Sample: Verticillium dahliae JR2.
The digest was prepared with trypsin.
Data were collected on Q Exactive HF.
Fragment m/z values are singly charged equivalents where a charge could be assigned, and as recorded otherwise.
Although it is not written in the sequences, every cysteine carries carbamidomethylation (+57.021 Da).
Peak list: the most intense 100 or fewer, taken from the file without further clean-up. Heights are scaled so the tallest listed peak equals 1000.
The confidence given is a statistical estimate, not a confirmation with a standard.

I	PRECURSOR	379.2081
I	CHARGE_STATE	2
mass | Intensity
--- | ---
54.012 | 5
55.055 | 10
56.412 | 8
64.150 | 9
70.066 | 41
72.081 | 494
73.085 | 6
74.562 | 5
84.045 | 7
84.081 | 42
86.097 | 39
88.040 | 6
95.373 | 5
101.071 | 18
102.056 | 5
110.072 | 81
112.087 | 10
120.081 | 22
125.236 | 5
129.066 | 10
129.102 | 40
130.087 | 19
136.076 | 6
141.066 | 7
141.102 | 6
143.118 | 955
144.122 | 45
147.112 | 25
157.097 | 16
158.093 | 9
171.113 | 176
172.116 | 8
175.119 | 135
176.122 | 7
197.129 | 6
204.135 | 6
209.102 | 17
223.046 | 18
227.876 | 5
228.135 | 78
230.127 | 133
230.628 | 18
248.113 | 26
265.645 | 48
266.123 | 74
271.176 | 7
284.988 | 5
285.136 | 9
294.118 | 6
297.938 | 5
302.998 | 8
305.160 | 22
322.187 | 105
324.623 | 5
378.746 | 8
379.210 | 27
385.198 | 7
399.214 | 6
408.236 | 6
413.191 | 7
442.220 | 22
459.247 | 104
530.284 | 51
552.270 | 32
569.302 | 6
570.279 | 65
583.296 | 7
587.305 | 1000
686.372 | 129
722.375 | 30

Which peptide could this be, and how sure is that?
AVGAHFR
Estimated probability: 0.99

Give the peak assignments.
y(5) = 587.305; a(2) = 143.118; imm. V = 72.081; b(2) = 171.113; y(1) = 175.119; y(6) = 686.372; y(2) = 322.187; y(3) = 459.247; imm. H = 110.072; b(3) = 228.135; internal GAH = 266.123; y(5)-NH3 = 570.279; y(4) = 530.284; y(4) 2+ = 265.645; a(2) iso1 = 144.122; internal VG-CO = 129.102; prec 2+ = 379.210; y(2)-NH3 = 305.160; imm. F = 120.081; y(3)-NH3 = 442.220; internal GA-CO = 101.071; internal AH = 209.102; internal VG = 157.097; internal GA = 129.066; imm. R-NH3 = 112.087; y(1)-NH3 = 158.093; internal HF = 285.136; b(2) iso1 = 172.116; b(6) = 583.296; internal GAHF = 413.191; y(1) iso1 = 176.122; imm. V iso1 = 73.085

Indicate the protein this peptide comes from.
L-xylulose reductase (BJF96_g3324, A0A2J8C9H0), residues 140 to 146.

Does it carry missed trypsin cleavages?
Zero.